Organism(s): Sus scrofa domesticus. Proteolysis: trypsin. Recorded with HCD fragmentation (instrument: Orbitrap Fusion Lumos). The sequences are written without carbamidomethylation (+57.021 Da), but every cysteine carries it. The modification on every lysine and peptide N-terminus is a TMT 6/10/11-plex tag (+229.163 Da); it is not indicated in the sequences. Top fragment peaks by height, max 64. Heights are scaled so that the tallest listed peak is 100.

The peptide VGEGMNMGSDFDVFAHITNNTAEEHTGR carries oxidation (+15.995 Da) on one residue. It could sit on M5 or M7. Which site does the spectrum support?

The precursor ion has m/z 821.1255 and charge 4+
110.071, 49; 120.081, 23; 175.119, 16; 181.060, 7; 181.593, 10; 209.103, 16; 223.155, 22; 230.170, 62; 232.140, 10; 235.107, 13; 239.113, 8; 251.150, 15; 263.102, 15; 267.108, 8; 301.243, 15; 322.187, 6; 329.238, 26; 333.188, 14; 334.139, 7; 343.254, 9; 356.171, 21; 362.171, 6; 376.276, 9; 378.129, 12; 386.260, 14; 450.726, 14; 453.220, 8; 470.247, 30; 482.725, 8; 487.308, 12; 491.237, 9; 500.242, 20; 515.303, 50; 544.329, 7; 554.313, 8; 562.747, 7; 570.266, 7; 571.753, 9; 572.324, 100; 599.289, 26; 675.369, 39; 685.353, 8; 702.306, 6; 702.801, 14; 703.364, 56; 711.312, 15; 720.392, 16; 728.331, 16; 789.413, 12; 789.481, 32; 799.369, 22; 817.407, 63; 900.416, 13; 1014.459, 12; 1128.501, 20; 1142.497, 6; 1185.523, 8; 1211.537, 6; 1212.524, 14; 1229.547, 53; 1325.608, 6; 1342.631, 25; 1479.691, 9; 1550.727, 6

M7 bears the modification, and the peptide is VGEGMNM[Oxidation]GSDFDVFAHITNNTAEEHTGR. Judged by b5+ at 703.364 and b6+ at 817.407, the fit is to M7 and not to M5.

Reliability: 99%
Fragment ions: {"110.071": "immonium H", "120.081": "immonium F", "175.119": "y1+", "209.103": "internal AH", "223.155": "internal HI-CO", "230.170": "cleaved tag", "232.140": "y2+", "235.107": "internal DF-CO", "239.113": "internal HT", "251.150": "internal HI", "263.102": "internal DF", "267.108": "internal EH", "301.243": "a1+", "322.187": "internal AHI", "329.238": "b1+", "333.188": "y3+", "356.171": "internal FAH", "362.171": "internal FDV", "378.129": "internal DFD", "386.260": "b2+", "453.220": "y4-NH3+", "470.247": "y4+", "487.308": "a3+", "515.303": "b3+", "544.329": "a4+", "554.313": "b4-H2O+", "572.324": "b4+", "599.289": "y5+", "675.369": "a5+", "685.353": "b5-H2O+", "703.364": "b5+", "728.331": "y6+", "789.413": "a6+", "799.369": "y7+", "817.407": "b6+", "900.416": "y8+", "1014.459": "y9+", "1128.501": "y10+", "1211.537": "y11-H2O+", "1212.524": "y11-NH3+", "1229.547": "y11+", "1325.608": "y12-NH3+", "1342.631": "y12+", "1479.691": "y13+", "1550.727": "y14+"}